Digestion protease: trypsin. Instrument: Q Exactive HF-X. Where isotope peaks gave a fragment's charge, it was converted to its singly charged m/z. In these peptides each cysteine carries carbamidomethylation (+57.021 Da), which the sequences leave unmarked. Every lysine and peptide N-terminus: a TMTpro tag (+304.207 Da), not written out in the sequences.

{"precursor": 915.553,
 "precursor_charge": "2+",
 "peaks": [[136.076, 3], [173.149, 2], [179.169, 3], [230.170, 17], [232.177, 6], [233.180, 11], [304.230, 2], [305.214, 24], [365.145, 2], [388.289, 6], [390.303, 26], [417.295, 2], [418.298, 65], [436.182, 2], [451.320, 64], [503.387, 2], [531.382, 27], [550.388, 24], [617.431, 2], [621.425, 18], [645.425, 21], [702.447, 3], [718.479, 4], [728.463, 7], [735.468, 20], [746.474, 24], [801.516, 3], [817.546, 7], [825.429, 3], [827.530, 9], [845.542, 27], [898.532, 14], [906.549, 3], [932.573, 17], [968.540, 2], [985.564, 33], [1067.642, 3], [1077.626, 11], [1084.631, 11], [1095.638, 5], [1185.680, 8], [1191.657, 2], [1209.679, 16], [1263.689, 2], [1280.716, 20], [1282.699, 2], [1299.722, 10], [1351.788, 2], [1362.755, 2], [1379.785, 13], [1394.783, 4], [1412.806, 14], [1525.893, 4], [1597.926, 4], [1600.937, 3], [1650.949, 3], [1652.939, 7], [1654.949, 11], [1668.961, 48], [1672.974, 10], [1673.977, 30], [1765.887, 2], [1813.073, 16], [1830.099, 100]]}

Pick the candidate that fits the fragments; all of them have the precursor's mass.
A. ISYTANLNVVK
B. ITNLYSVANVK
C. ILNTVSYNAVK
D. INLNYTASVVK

Candidate C. Matched b and y ions: 6 for A, 10 for B, 20 for C and 8 for D.

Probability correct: 99%
Annotation:
136.08	immonium Y
305.21	whole tag
365.15	int. SYN
390.30	a1
418.30	b1
436.18	int. SYNA
451.32	y1
503.39	a2
531.38	b2
550.39	y2
617.43	a3
621.43	y3
645.43	b3
718.48	a4
728.46	b4-H2O
735.47	y4
746.47	b4
817.55	a5
827.53	b5-H2O
845.54	b5
898.53	y5
906.55	prec-H2O++
932.57	b6
968.54	y6-NH3
985.56	y6
1067.64	a7
1077.63	b7-H2O
1084.63	y7
1095.64	b7
1185.68	y8
1209.68	b8
1263.69	b9-NH3
1280.72	b9
1282.70	y9-NH3
1299.72	y9
1351.79	a10
1362.76	b10-NH3
1379.79	b10
1412.81	y10
1830.10	prec